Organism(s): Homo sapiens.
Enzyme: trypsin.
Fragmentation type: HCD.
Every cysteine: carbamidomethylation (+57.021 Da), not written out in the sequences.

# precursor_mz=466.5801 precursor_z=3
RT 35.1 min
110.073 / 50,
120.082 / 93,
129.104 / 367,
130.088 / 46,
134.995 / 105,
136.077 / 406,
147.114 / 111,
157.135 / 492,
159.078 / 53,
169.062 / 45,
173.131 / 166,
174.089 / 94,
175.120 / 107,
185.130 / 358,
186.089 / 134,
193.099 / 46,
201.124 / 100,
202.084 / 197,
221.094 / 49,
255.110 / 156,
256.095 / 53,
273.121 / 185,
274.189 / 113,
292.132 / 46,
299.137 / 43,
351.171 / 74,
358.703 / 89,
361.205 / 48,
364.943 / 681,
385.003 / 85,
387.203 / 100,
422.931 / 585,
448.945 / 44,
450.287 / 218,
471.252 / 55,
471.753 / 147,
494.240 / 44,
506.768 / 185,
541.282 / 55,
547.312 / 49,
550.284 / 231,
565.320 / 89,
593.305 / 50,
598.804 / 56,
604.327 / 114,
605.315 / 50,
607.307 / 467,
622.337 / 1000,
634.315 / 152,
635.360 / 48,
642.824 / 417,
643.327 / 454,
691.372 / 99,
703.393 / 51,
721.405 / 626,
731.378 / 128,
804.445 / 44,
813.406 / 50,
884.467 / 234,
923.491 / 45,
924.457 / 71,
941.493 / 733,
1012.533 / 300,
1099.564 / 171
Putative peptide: IANSAGYVGDRFK
How sure: 99%
PTMs: none
Formula: C62H96N18O19
Monoisotopic mass: 1396.7099 Da
Precursor mass error: +6.1 ppm
Matched intensity: 73%
From protein: BCL-6 corepressor (BCOR, Q6W2J9)
Species: Homo sapiens
Fragment annotation:
120.082,imm F
129.104,y1-H2O
130.088,y1-NH3
136.077,imm Y
147.114,y1
157.135,a2
159.078,int SA
174.089,int NS-CO
185.130,b2
186.089,int AN
193.099,int GY-CO
202.084,int NS
221.094,int GY
255.110,int ANS-H2O
273.121,int ANS
292.132,int AGY
361.205,y6²⁺
450.287,y3
471.252,y8²⁺
506.768,y9²⁺
541.282,y10-H2O²⁺
550.284,y10²⁺
565.320,y4
604.327,y5-H2O
605.315,y5-NH3
607.307,y11²⁺
622.337,y5
634.315,y12-NH3²⁺
642.824,y12²⁺
643.327,y12²⁺ M+1
703.393,y6-H2O
721.405,y6
884.467,y7
923.491,y8-H2O
924.457,y8-NH3
941.493,y8
1012.533,y9
1099.564,y10